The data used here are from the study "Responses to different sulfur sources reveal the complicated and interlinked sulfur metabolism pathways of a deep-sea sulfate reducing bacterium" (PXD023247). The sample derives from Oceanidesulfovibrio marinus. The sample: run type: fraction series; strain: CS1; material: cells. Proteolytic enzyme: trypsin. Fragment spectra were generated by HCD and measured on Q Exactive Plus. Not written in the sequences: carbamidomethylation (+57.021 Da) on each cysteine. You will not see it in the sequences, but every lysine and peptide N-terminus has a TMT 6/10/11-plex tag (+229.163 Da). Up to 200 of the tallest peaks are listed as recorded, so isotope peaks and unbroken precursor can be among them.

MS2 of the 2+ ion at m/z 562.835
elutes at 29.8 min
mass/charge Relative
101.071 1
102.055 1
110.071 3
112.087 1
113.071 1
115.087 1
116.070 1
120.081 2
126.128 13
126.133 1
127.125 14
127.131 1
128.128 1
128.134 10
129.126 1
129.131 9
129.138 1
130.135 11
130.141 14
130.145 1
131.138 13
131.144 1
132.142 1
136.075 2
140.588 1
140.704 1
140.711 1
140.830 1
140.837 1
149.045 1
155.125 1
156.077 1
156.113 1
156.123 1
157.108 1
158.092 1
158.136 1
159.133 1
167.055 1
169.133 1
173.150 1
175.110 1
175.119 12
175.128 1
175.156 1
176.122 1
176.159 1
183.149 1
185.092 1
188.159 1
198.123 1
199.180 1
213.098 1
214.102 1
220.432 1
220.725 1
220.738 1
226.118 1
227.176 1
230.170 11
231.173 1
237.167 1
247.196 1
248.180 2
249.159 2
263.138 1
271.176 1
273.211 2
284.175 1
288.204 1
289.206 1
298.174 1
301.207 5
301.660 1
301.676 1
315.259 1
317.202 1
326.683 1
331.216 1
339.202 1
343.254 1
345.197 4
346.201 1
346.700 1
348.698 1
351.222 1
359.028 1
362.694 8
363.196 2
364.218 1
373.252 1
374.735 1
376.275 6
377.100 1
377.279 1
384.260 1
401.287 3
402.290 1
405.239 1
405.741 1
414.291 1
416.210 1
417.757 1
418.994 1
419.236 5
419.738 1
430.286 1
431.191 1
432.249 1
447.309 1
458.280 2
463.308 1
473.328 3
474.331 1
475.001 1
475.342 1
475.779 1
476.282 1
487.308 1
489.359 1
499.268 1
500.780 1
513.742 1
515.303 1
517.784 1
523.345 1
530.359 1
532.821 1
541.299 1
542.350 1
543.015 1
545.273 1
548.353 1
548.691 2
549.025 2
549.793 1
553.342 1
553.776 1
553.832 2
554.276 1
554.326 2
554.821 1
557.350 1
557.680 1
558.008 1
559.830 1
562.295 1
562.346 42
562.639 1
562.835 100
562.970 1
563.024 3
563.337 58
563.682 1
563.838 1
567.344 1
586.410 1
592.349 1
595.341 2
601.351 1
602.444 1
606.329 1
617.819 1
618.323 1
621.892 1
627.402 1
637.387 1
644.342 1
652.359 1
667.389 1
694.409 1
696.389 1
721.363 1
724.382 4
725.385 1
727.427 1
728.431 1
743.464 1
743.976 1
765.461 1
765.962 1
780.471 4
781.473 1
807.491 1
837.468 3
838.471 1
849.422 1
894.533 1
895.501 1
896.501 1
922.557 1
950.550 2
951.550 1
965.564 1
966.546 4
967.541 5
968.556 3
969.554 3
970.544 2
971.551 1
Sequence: DLHELLR
Estimated probability: 99%
Not ruled out: none
PTMs: only the fixed ones; Formula: C47[13C]4H86N13[15N]O14; Share of listed intensity explained: 67%; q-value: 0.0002; From protein: Adenylyl-sulfate reductase subunit alpha (DQK91_00230, A0A6P1ZPA3); Position in protein: 587-593; Protein's organism: Oceanidesulfovibrio marinus; Observed mass: 1123.655 Da; Residues the ladder does not order: none
Interpreted peaks: 102.055 immonium E, 110.071 immonium H, 112.087 immonium R-NH3, 126.128 reporter ion, 126.133 reporter ion, 127.125 reporter ion, 127.131 reporter ion, 128.128 reporter ion, 128.134 reporter ion, 129.126 reporter ion, 129.131 reporter ion, 129.138 reporter ion, 130.135 reporter ion, 130.141 reporter ion, 130.145 reporter ion, 131.138 reporter ion, 131.144 reporter ion, 132.142 reporter ion isotope, 157.108 y_1-H2O, 158.092 y_1-NH3, 175.119 y_1, 176.122 y_1 isotope, 230.170 cleaved tag, 231.173 cleaved tag isotope, 271.176 y_2-NH3, 288.204 y_2, 317.202 a_1, 345.197 b_1, 346.201 b_1 isotope, 362.694 b_4(2+), 363.196 b_4(2+) isotope, 384.260 y_3-NH3, 401.287 y_3, 402.290 y_3 isotope, 419.236 b_5(2+), 419.738 b_5(2+) isotope, 430.286 a_2, 458.280 b_2, 475.779 b_6(2+), 476.282 b_6(2+) isotope, 553.832 prec-H2O(2+), 554.326 prec-NH3(2+), 562.835 prec(2+), 563.337 prec(2+) isotope, 563.838 prec(2+) 2nd isotope, 567.344 a_3, 595.341 b_3, 667.389 y_5, 696.389 a_4, 724.382 b_4, 725.385 b_4 isotope, 780.471 y_6, 781.473 y_6 isotope, 837.468 b_5, 838.471 b_5 isotope, 922.557 a_6, 950.550 b_6, 951.550 b_6 isotope